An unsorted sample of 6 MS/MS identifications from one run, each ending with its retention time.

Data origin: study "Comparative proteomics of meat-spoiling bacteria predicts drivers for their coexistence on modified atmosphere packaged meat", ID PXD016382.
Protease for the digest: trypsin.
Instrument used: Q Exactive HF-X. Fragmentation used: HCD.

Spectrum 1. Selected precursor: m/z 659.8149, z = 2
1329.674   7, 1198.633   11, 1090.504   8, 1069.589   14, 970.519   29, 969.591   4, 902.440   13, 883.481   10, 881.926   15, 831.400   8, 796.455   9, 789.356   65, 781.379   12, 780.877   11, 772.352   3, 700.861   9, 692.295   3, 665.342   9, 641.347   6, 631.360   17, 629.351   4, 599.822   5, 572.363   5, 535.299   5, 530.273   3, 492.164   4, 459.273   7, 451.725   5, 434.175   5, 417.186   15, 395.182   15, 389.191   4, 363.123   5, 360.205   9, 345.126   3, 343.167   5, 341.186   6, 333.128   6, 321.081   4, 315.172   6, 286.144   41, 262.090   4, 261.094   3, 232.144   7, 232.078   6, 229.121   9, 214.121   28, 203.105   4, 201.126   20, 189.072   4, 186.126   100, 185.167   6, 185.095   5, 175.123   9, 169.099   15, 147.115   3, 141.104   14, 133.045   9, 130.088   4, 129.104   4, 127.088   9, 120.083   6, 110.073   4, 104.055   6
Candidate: DLGMLPC[Carbamidomethyl]GYHR (prob. 0.99)
Annotation: y1 (175.12); y5 (692.30); y6 (789.36); y6(2+) (395.18); y7 (902.44); y7(2+) (451.73); y9 (1090.50); b2 (229.12); b3 (286.14); b4 (417.19); b5 (530.27); a2 (201.13); a4 (389.19); Imm-M (104.06); Imm-H (110.07); Imm-C(cam) (133.05)
Probable second peptide in the scan: NVTTC[Carbamidomethyl]AMEVSSHSLVQGR (3+), giving b2 (214.12); y2 (232.14); b3 (315.17); y3 (360.21); y4 (459.27); y5 (572.36); y7 (796.46); y8 (883.48); y9 (970.52); y10 (1069.59); y11 (1198.63); y12 (1329.67)
Recorded at 43.2 min

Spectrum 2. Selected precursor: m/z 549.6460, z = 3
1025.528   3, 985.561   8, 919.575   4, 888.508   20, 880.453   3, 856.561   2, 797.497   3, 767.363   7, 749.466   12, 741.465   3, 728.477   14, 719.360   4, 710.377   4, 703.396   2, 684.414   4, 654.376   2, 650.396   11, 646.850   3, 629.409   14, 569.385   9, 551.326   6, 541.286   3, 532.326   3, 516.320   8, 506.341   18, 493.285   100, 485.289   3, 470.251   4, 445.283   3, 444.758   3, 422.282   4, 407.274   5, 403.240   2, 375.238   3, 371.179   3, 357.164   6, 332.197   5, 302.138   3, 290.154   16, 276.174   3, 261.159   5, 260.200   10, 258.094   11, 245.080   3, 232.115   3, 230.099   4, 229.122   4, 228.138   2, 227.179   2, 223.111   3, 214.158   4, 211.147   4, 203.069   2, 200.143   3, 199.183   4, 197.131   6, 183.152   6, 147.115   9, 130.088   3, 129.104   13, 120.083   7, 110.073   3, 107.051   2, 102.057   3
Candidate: QLLDEEGIVVEFKK (prob. 0.99)
Annotation: y1 (147.12); y3 (422.28); y4 (551.33); y5 (650.40); y6 (749.47); y6(2+) (375.24); y8 (919.58); y11(2+) (646.85); y12(2+) (703.40); y1-H2O (129.10); y1-NH3 (130.09); b7-H2O (767.36); b8-H2O (880.45); a2 (214.16); Imm-E (102.06); Imm-F (120.08)
Probable second peptide in the scan: IPC[Carbamidomethyl]VLAIAGGK (2+), giving b2 (211.15); y3 (261.16); y4 (332.20); b3 (371.18); y5 (445.28); b4 (470.25); y6 (516.32); y7 (629.41); b6 (654.38); y8 (728.48); y9 (888.51); y10 (985.56)
Recorded at 51.5 min

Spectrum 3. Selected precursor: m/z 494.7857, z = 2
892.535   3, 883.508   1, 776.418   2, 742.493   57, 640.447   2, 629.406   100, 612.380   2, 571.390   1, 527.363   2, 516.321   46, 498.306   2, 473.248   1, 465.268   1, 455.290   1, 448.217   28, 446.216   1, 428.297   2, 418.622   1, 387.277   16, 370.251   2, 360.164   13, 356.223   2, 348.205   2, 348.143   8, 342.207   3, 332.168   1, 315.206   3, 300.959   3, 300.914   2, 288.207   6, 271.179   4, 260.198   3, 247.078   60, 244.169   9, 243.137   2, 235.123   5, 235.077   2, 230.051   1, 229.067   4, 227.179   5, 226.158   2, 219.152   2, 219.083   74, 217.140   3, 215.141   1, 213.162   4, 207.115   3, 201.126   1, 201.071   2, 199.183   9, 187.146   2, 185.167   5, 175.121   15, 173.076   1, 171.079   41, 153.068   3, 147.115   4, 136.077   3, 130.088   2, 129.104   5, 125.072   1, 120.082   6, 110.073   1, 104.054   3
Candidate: DMILEVIR (prob. 0.99)
Annotation: y1 (175.12); y2 (288.21); y3 (387.28); y4 (516.32); y5 (629.41); y5(2+) (315.21); y6 (742.49); b2 (247.08); b3 (360.16); b4 (473.25); y2-NH3 (271.18); y3-NH3 (370.25); y4-H2O (498.31); y5-NH3 (612.38); b2-H2O (229.07); a2 (219.08); a3 (332.17); int(VI-CO) (185.17); int(IL-CO) (199.18); int(VI) (213.16); int(LE-CO) (215.14); int(IL) (227.18); int(LE) (243.14); int(LEV) (342.21); int(ILE) (356.22); int(ILEV) (455.29); Imm-M (104.05)
Recorded at 55.7 min

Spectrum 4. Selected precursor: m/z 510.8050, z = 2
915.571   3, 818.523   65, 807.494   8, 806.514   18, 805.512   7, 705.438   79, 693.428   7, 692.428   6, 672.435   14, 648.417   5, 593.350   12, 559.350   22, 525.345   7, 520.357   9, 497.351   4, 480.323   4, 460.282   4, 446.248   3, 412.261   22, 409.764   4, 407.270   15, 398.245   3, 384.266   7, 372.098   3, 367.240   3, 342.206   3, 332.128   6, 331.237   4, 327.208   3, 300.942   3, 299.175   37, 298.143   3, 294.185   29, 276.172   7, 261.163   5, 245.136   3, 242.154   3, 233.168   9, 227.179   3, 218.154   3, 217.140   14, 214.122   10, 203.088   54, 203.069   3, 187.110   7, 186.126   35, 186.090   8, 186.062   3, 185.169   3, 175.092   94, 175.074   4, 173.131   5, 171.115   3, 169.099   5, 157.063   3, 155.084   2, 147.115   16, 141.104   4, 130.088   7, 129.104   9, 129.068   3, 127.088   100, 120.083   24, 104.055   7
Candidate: AMIGQLIFK (prob. 0.99)
Annotation: y1 (147.12); y2 (294.19); y3 (407.27); y4 (520.36); y5 (648.42); y6 (705.44); y7 (818.52); y7(2+) (409.76); b2 (203.09); y1-H2O (129.10); y1-NH3 (130.09); y2-H2O (276.17); a2 (175.09); int(IG) (171.12); int(GQ) (186.09); int(MI-CO) (217.14); int(LI) (227.18); int(IF-CO) (233.17); int(QL) (242.15); int(MI) (245.14); int(IF) (261.16); int(IGQ) (299.18); int(IGQL) (412.26); Imm-M (104.06); Imm-F (120.08)
Recorded at 55.6 min

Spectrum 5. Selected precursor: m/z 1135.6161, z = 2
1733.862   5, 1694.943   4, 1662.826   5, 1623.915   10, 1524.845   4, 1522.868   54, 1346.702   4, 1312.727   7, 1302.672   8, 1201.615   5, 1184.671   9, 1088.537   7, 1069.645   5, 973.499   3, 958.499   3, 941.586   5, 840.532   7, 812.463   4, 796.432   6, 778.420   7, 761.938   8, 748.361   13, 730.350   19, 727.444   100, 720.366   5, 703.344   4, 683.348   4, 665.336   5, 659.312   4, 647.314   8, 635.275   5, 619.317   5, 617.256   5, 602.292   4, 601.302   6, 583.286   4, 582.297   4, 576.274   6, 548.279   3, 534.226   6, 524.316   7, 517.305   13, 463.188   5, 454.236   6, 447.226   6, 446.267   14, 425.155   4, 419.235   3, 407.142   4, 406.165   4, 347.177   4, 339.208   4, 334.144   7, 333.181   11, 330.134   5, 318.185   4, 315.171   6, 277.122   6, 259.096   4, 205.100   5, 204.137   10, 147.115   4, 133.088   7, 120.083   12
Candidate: LGFEEATPIQDQTIPLALEGK (prob. 0.99)
Annotation: y1 (147.12); y2 (204.14); y3 (333.18); y4 (446.27); y5 (517.31); y7 (727.44); y8 (840.53); y9 (941.59); y10 (1069.65); y11 (1184.67); y12 (1312.73); y14 (1522.87); y14(2+) (761.94); y15 (1623.92); y15(2+) (812.46); y16 (1694.94); b3 (318.19); b4 (447.23); b5 (576.27); b6 (647.31); b7 (748.36); b9 (958.50); y3-H2O (315.17); b7-H2O (730.35); a4 (419.24); a5 (548.28); a6 (619.32); a7 (720.37); int(GF) (205.10); int(EE) (259.10); int(FE) (277.12); int(EEA) (330.13); int(GFE) (334.14); int(PIQ) (339.21); int(FEE) (406.17); int(PIQD) (454.24); int(GFEE) (463.19); int(PLALE) (524.32); int(PIQDQ) (582.30); int(PIQDQT) (683.35); Imm-F (120.08)
Recorded at 58.7 min

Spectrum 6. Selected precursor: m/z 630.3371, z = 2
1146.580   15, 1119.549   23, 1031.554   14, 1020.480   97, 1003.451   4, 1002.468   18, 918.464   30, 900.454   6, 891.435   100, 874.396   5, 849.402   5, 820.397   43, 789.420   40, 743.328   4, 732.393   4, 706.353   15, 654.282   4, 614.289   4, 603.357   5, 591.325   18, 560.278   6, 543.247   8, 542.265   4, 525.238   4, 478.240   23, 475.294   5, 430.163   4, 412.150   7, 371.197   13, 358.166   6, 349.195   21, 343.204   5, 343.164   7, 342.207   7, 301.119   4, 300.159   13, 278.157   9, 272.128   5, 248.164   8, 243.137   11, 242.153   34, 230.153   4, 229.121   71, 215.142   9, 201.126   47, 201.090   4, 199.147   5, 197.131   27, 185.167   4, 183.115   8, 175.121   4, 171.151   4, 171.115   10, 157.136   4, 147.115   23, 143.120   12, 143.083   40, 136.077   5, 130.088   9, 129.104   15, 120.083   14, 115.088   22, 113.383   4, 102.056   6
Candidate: IDIEGEQNITK (prob. 0.99)
Annotation: y1 (147.12); y2 (248.16); y4 (475.29); y5 (603.36); y6 (732.39); y7 (789.42); y8 (918.46); y9 (1031.55); y10 (1146.58); b2 (229.12); b3 (342.21); y1-H2O (129.10); y1-NH3 (130.09); y2-H2O (230.15); y8-H2O (900.45); a2 (201.13); int(IEG) (300.16); int(DIE) (358.17); Imm-E (102.06)
Probable second peptide in the scan: AAVEANDIEAMK (2+), giving b2 (143.08); b3 (242.15); y2 (278.16); y3 (349.20); b4 (371.20); y4 (478.24); y5 (591.33); y6 (706.35); y7 (820.40); y8 (891.44); y9 (1020.48); y10 (1119.55)
Recorded at 38.9 min